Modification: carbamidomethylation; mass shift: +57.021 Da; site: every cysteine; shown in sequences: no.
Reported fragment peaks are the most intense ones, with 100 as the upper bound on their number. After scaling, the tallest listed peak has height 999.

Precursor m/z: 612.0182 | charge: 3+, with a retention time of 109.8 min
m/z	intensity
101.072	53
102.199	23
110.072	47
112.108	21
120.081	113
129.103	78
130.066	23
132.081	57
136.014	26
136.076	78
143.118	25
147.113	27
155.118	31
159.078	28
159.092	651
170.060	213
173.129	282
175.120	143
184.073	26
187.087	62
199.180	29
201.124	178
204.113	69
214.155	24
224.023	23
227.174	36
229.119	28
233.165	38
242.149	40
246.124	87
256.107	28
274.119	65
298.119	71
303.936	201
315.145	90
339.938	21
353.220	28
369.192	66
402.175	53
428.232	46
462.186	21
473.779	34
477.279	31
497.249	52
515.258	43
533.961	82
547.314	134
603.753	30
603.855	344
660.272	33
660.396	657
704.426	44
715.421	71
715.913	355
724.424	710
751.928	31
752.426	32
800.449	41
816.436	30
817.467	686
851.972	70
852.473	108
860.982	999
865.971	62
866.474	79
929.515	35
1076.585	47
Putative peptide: ISWQLLFLERPLYR
P(correct): 99%
Mods: none
Elemental formula: C89H136N22O20
Theoretical neutral mass: 1833.0301 Da
Intensity explained: 80%
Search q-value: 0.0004
Residues whose order the peaks leave open: L8-E9, R10-Y13
Matched peaks: 101.072 = immonium Q, 120.081 = immonium F, 136.076 = immonium Y, 159.092 = immonium W, 173.129 = a2, 175.120 = y1, 199.180 = internal-LL-CO, 201.124 = b2, 214.155 = internal-QL-CO, 227.174 = internal-LL, 242.149 = internal-QL, 246.124 = internal-SW-CO, 256.107 = internal-SW-H2O, 274.119 = internal-SW, 315.145 = internal-WQ, 369.192 = b3-H2O, 402.175 = internal-SWQ, 428.232 = internal-WQL, 473.779 = y7++, 497.249 = b4-H2O, 515.258 = b4, 547.314 = y8++, 603.855 = y9++, 660.396 = y10++, 704.426 = y5, 715.421 = y11-H2O++, 715.913 = y11-NH3++, 724.424 = y11++, 816.436 = y6-NH3, 817.467 = y12++, 851.972 = y13-H2O++, 852.473 = y13-NH3++, 860.982 = y13++, 929.515 = y7-NH3, 1076.585 = y8-NH3

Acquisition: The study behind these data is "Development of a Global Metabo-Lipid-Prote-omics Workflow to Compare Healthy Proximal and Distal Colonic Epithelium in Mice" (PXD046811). The analysed material came from Mus musculus. Experimental condition: genotype: wild type; health: healthy. Protein digestion was performed with trypsin. Fragmentation: HCD; instrument: Q Exactive HF-X.